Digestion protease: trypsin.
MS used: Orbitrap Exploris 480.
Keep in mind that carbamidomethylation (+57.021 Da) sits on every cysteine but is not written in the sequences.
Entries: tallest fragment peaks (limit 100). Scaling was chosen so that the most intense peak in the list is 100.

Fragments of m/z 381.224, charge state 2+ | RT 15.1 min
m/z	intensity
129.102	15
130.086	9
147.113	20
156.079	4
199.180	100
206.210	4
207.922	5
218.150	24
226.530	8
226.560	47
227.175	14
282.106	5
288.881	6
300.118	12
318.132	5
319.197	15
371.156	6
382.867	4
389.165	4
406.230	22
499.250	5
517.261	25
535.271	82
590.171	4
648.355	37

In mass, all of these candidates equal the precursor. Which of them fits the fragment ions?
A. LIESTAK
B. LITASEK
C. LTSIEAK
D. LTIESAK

A

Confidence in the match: secure
Peak assignments:
y1-H2O: 129.102
y1-NH3: 130.086
y1: 147.113
a2: 199.180
y2: 218.150
b2: 227.175
y3: 319.197
int(ESTA): 389.165
y4: 406.230
y5-H2O: 517.261
y5: 535.271
y6: 648.355